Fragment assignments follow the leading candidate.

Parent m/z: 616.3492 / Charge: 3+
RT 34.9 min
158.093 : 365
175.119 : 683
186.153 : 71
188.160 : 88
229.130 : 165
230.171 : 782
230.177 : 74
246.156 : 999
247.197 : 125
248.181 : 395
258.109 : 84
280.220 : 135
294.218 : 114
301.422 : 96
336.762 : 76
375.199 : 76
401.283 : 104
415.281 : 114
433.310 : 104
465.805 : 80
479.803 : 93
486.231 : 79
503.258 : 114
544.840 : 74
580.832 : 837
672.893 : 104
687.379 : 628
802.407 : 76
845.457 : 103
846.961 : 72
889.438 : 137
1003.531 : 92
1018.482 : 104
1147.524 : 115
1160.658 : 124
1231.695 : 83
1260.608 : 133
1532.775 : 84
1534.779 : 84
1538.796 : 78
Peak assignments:
158.093: y1-NH3
175.119: y1
229.130: y2-NH3
230.171: cleaved tag
246.156: y2
258.109: internal QE
294.218: b1^2
375.199: y3
415.281: b3^2
479.803: b4^2
486.231: y4-NH3
503.258: y4
580.832: b6^2
672.893: b8^2
687.379: y6
802.407: y7
889.438: y8
1018.482: y9
1147.524: y10
1160.658: b6
1231.695: b7
1260.608: y11
Ranking: {"[TMT6plex]-K[TMT6plex]LEESDALQEAR": "99%"}
PTMs: a TMT 6/10/11-plex tag on the N-terminus and a TMT 6/10/11-plex tag on K1
Elemental formula: C73[13C]8H137N19[15N]2O27
Monoisotopic mass: 1846.0202 Da
Intensity explained: 76%
Backbone bonds with an ion: 11 of 11
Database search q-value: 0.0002
Source protein: Mitochondrial import inner membrane translocase subunit TIM44 (Timm44, O35857)
Location: 90-101
Taxon: Mus musculus

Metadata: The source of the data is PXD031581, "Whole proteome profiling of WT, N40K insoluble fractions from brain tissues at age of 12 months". The specimen is from Mus musculus. Sample details: run type: fraction series; material: hippocampus; time: 12 months of age; extract: RIPA-insoluble fraction (8 M urea, 2% SDS); tmt mix: wild type and N40K transgenic; fraction: 35. Enzymatic digestion was performed using trypsin. The spectra come from Q Exactive HF, and fragmentation was by HCD.